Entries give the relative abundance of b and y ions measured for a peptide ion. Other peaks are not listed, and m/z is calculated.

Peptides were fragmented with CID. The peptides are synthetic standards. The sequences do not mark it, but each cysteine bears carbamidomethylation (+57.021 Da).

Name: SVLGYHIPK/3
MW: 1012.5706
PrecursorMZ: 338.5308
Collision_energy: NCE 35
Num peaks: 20
147.113 1 y1
179.128 1 y3++
187.108 12 b2
244.166 1 y2
247.658 1 y4++
300.192 1 b3
329.171 2 b6++
329.190 2 y5++
357.700 5 y6++
385.713 1 b7++
414.242 100 y7++
434.240 1 b8++
463.777 1 y8++
494.309 1 y4
520.277 1 b5
657.336 1 b6
657.372 1 y5
714.393 1 y6
770.420 1 b7
827.477 1 y7

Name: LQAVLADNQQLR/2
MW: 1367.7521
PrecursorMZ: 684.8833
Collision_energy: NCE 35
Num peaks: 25
242.150 21 b2
288.203 7 y2
313.187 29 b3
412.255 23 b4
416.262 11 y3
422.717 1 y7++
479.259 3 y8++
525.340 20 b5
528.793 1 y9++
544.320 10 y4
564.312 9 y10++
596.377 18 b6
628.341 7 y11++
658.363 23 y5
711.404 9 b7
773.390 60 y6
825.446 4 b8
844.427 100 y7
953.505 7 b9
957.511 98 y8
1056.580 26 y9
1081.564 5 b10
1127.617 47 y10
1194.648 9 b11
1255.675 1 y11

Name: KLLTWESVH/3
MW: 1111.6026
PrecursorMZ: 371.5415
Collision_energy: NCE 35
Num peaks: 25
128.076 1 y2++
156.077 29 y1
171.592 2 y3++
178.139 1 b3++
228.663 5 b4++
236.114 11 y4++
242.186 10 b2
255.145 5 y2
321.702 100 b5++
329.153 36 y5++
342.177 89 y3
355.270 42 b3
379.677 13 y6++
386.224 51 b6++
429.740 5 b7++
436.219 9 y7++
456.318 47 b4
471.220 95 y4
479.274 2 b8++
492.761 4 y8++
642.397 30 b5
657.299 4 y5
758.347 1 y6
771.440 1 b6
858.472 1 b7

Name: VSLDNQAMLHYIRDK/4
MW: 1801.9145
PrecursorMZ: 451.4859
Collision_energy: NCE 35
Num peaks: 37
147.113 1 y1
187.108 8 b2
209.624 1 y3++
232.134 1 y5+++
262.140 1 y2
266.166 1 y4++
277.821 1 y6+++
300.192 1 b3
315.515 1 y7+++
359.195 4 y8+++
382.874 5 y9+++
415.219 7 b4
416.227 3 y6++
418.241 1 y3
425.561 4 y10+++
463.575 3 y11+++
472.769 5 y7++
501.917 6 y12+++
514.601 1 b13+++
529.262 3 b5
531.325 1 y4
538.289 49 y8++
539.612 100 y13+++
552.944 3 b14+++
555.274 1 b10++
568.623 57 y14+++
573.808 27 y9++
637.837 2 y10++
657.320 6 b6
693.348 1 b12++
694.859 6 y11++
728.357 1 b7
752.372 15 y12++
808.914 1 y13++
831.447 1 y6
859.398 1 b8
1109.541 1 b10

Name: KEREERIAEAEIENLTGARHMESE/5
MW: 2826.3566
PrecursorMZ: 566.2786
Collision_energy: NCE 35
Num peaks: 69
235.092 3 y2
258.145 1 b2
263.450 1 y6+++
272.148 1 b4++
276.816 1 b6+++
287.129 1 y7+++
306.136 1 y8+++
314.510 1 b7+++
338.189 1 b8+++
339.819 1 y9+++
364.135 1 y3
377.513 1 y10+++
381.204 1 b9+++
394.671 1 y6++
404.883 4 b10+++
414.246 1 b3
414.720 1 b6++
415.528 1 y11+++
430.190 1 y7++
458.542 4 y12+++
458.701 4 y8++
485.591 5 b12+++
495.176 1 y4
496.237 11 y13+++
509.225 20 y9++
528.606 16 b13+++
539.251 1 y14+++
543.289 2 b4
565.767 1 y10++
566.620 1 b14+++
571.302 2 b9++
604.315 5 b15+++
606.820 9 b10++
622.788 51 y11++
632.234 2 y5
637.997 2 b16+++
671.341 100 b11++
672.331 21 b5
680.683 2 b18+++
687.309 51 y12++
719.352 9 y19+++
727.884 31 b12++
732.717 1 b19+++
743.851 23 y13++
762.366 1 y20+++
778.403 4 b20+++
788.336 1 y6
792.405 7 b13++
805.380 1 y21+++
808.373 2 y14++
822.084 1 b21+++
828.432 1 b6
843.891 1 y15++
849.426 9 b14++
857.414 1 y22+++
859.373 1 y7
865.098 1 b22+++
900.428 1 y23+++
905.968 1 b15++
916.394 3 y8
941.516 1 b7
1000.473 1 y18++
1012.553 1 b8
1017.442 2 y9
1020.521 1 b18++
1098.572 1 b19++
1130.526 1 y10
1141.596 1 b9
1244.569 1 y11

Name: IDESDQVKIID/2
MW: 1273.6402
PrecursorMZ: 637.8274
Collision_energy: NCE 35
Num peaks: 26
229.118 3 b2
247.129 6 y2
294.192 1 y5++
358.161 2 b3
358.221 2 y6++
360.213 2 y3
445.193 3 b4
458.225 3 b8++
459.251 3 y8++
488.308 14 y4
514.767 33 b9++
523.772 8 y9++
560.220 10 b5
571.309 100 b10++
581.285 7 y10++
587.376 7 y5
688.278 3 b6
715.435 3 y6
787.347 8 b7
830.462 5 y7
915.442 13 b8
917.494 6 y8
1028.526 36 b9
1046.536 3 y9
1141.610 1 b10
1161.563 1 y10

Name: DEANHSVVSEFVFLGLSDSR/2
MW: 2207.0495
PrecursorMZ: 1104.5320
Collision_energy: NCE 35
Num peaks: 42
316.114 1 b3
377.178 5 y3
430.157 7 b4
464.210 9 y4
567.216 27 b5
577.294 12 y5
608.267 7 b11++
634.315 37 y6
635.327 10 y11++
654.248 23 b6
678.843 3 y12++
728.378 20 y13++
731.336 20 b13++
747.400 34 y7
753.316 36 b7
816.389 19 b15++
821.428 16 y15++
852.385 45 b8
894.468 73 y8
916.447 30 b17++
939.417 34 b9
982.497 57 y18++
993.536 37 y9
1017.476 29 b19++
1047.019 100 y19++
1068.459 72 b10
1140.605 33 y10
1215.528 33 b11
1269.647 31 y11
1314.596 46 b12
1356.679 85 y12
1455.748 88 y13
1461.664 39 b13
1554.816 35 y14
1574.749 31 b14
1631.770 16 b15
1641.848 66 y15
1744.854 9 b16
1778.907 8 y16
1831.886 3 b17
1946.913 27 b18
1963.987 13 y18

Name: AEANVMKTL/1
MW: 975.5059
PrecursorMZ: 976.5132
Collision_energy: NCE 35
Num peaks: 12
272.124 1 b3
361.245 8 y3
386.167 5 b4
485.235 26 b5
492.285 15 y4
591.353 3 y5
616.276 33 b6
705.396 5 y6
744.371 20 b7
776.433 25 y7
845.419 100 b8
905.476 1 y8

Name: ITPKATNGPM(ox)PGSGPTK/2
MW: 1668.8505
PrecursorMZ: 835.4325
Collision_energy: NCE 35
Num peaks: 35
248.160 1 y2
345.213 1 y3
402.235 2 y4
440.287 1 b4
440.748 1 b9++
444.218 1 y9++
489.267 1 y5
511.324 2 b5
514.266 1 b10++
546.288 1 y6
580.274 1 y12++
591.303 1 b12++
612.372 2 b6
643.341 13 y7
663.330 1 b14++
679.840 1 y14++
726.414 7 b7
728.367 100 y15++
762.380 1 b16++
778.891 5 y16++
783.436 2 b8
790.376 2 y8
880.489 1 b9
887.429 5 y9
944.451 7 y10
1027.524 8 b10
1058.494 3 y11
1159.541 8 y12
1181.598 1 b12
1230.578 8 y13
1268.630 2 b13
1358.673 1 y14
1422.705 1 b15
1455.726 1 y15
1523.752 1 b16

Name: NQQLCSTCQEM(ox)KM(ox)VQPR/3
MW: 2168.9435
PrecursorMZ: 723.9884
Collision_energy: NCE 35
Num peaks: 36
243.109 8 b2
250.153 1 y4++
272.172 4 y2
371.167 11 b3
387.718 1 y6++
400.230 3 y3
461.236 2 y7++
484.251 11 b4
499.299 2 y4
525.757 2 y8++
589.786 3 y9++
644.282 4 b5
646.334 3 y5
669.802 11 y10++
762.816 1 b12++
763.842 28 y12++
774.429 1 y6
832.362 1 b7
836.333 2 b13++
843.857 83 y13++
885.868 4 b14++
900.399 82 y14++
921.464 1 y7
949.897 4 b15++
964.428 100 y15++
992.392 1 b8
998.423 1 b16++
1028.458 1 y16++
1050.507 1 y8
1120.451 1 b9
1178.566 1 y9
1249.494 1 b10
1338.596 1 y10
1439.644 1 y11
1524.624 1 b12
1526.676 1 y12

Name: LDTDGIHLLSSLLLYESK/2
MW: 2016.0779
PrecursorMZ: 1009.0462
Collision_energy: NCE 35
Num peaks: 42
330.166 1 b3
363.187 8 y3
445.193 3 b4
502.214 5 b5
526.251 33 y4
576.798 1 b11++
576.829 1 y10++
615.298 11 b6
633.340 5 b12++
633.371 5 y11++
639.335 32 y5
701.901 27 y12++
746.424 4 b14++
752.357 57 b7
752.419 57 y6
758.443 3 y13++
786.953 44 y14++
827.956 3 b15++
844.467 9 y15++
865.441 67 b8
865.503 67 y7
892.477 3 b16++
894.991 100 y16++
952.504 36 y17++
952.535 36 y8
978.525 56 b9
1039.567 77 y9
1065.557 13 b10
1152.589 93 b11
1152.651 93 y10
1265.674 70 b12
1265.735 70 y11
1378.758 30 b13
1402.794 92 y12
1491.842 34 b14
1515.878 2 y13
1572.900 11 y14
1654.905 16 b15
1687.927 1 y15
1783.948 11 b16
1788.974 1 y16
1870.980 1 b17

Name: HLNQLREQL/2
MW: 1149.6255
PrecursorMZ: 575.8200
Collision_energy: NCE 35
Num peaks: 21
247.130 1 b4++
251.150 45 b2
260.160 1 y2
273.156 1 y4++
365.193 2 b3
381.722 2 b6++
389.203 1 y3
446.243 5 b7++
450.749 1 y7++
493.252 7 b4
507.291 2 y8++
510.273 53 b8++
545.304 13 y4
606.336 5 b5
658.388 10 y5
762.437 4 b6
786.447 15 y6
891.480 5 b7
900.490 100 y7
1013.574 23 y8
1019.538 1 b8